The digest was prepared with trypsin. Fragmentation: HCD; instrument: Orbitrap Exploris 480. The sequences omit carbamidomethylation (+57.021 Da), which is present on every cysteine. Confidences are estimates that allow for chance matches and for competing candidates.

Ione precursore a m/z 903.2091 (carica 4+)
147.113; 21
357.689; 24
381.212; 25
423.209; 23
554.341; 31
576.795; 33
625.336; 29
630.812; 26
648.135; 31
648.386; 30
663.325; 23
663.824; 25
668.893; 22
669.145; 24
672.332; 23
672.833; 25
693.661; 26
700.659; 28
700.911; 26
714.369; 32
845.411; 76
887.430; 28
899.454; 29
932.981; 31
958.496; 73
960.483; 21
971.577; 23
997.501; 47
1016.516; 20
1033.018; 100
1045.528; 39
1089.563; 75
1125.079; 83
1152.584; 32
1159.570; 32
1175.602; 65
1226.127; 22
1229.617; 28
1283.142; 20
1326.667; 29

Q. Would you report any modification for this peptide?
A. No.

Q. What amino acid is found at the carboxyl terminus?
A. Lysine, K.

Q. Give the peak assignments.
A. 147.11 y1 +K | 381.21 y3 +YA | 625.34 y5 +LM | 887.43 y7 +FD | 1152.58 y9 +HK | 576.80 y9^2+ | 932.98 y15^2+ | 997.50 y16^2+ +E | 1033.02 y17^2+ +A | 1089.56 y18^2+ +I | 1125.08 y19^2+ +A | 1175.60 y20^2+ +T | 1226.13 y21^2+ +T | 1283.14 y22^2+ +N | 1326.67 y23^2+ +S | 554.34 b5 | 714.37 b6 +C | 357.69 b6^2+ | 845.41 b7 +M | 423.21 b7^2+ | 958.50 b8 +L | 1045.53 b9 +S | 1159.57 b10 +N | 630.81 b11^2+ +T | 1229.62 b22^2+ | 672.33 b12-H2O^2+ | 672.83 b12-H2O^2+ 13C

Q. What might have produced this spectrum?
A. VQRAVCMLSNTTAIAEAWARLDHKFDLMYAK 99%